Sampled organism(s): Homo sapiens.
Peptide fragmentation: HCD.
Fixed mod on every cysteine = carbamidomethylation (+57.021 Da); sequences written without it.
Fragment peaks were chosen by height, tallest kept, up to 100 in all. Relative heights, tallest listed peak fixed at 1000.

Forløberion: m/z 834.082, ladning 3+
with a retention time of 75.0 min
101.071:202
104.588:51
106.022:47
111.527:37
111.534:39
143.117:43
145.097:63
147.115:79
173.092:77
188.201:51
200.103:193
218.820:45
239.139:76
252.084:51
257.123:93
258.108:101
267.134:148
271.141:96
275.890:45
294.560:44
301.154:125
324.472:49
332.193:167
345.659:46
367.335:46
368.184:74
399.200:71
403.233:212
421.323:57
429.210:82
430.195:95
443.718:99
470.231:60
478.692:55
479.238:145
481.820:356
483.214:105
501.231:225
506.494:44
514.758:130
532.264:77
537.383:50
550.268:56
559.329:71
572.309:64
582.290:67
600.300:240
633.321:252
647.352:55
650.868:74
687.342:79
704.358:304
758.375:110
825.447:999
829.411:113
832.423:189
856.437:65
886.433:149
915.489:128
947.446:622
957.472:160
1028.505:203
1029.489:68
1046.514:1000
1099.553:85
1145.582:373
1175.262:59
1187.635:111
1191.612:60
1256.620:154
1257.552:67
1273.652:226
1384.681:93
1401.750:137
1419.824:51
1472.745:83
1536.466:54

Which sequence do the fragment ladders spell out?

A precursor at m/z 834.082 with charge 3+ means a neutral mass of 2499.224 Da.

Reading from the C-terminal end, the y series starts at water plus a proton (19.018):
y1 147.115: +128.097 = K
y3 332.193: +185.078 = a gap (could be A + N, or G + Q, in either order)
y4 403.233: +71.040 = A
y5 532.264: +129.031 = E
y6 633.321: +101.057 = T
y7 704.358: +71.037 = A
y8 832.423: +128.065 = Q
y9 947.446: +115.023 = D
y10 1046.514: +99.068 = V
y11 1145.582: +99.068 = V
y12 1273.652: +128.070 = Q
y14 1472.745: +199.093 = a gap (could be A + Q, in either order)
Spacing between the final y ion and MH+: 1027.49 = a gap, not read here

The b ladder begins at 1.007 (a proton) and is read from the N-terminus:
b2 173.092: +172.085 = a gap (could be A + T, in either order)
b3 301.154: +128.062 = Q
b4 430.195: +129.041 = E
b5 501.231: +71.036 = A
b6 600.300: +99.069 = V
b7 687.342: +87.042 = S
b8 758.375: +71.033 = A
b9 829.411: +71.036 = A
b10 886.433: +57.022 = G
b11 957.472: +71.039 = A
b12 1028.505: +71.033 = A
b13 1099.553: +71.048 = A

Given the precursor mass, the b ion at 1099.553 and the y ion at 1273.652 break bonds that are 128.03 apart: Q

What the steps support is [172.085 Da]QEAVSAAGAAAQQVVDQATEA[185.078 Da]K; they leave the rest open.

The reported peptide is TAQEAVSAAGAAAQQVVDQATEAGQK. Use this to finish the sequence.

172.085: TA, 172.085 by calculation
185.078: GQ, 185.080 by calculation
The whole peptide comes to 2499.220 Da, against 2499.224 measured.

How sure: 0.99
Assignments: 101.07 Imm-Q; 145.10 a2; 147.12 y1; 173.09 b2; 200.10 internal AQ; 257.12 internal QQ; 258.11 internal QE; 271.14 internal AAQ; 301.15 b3; 332.19 y3; 399.20 internal AAQQ; 403.23 y4; 430.20 b4; 483.21 b5-H2O; 501.23 b5; 514.76 y10-H2O++; 532.26 y5; 572.31 a6; 582.29 b6-H2O; 600.30 b6; 633.32 y6; 687.34 b7; 704.36 y7; 758.38 b8; 829.41 b9; 832.42 y8; 886.43 b10; 947.45 y9; 957.47 b11; 1028.51 b12; 1029.49 y10-NH3; 1046.51 y10; 1099.55 b13; 1145.58 y11; 1256.62 y12-NH3; 1273.65 y12; 1384.68 y13-NH3; 1472.75 y14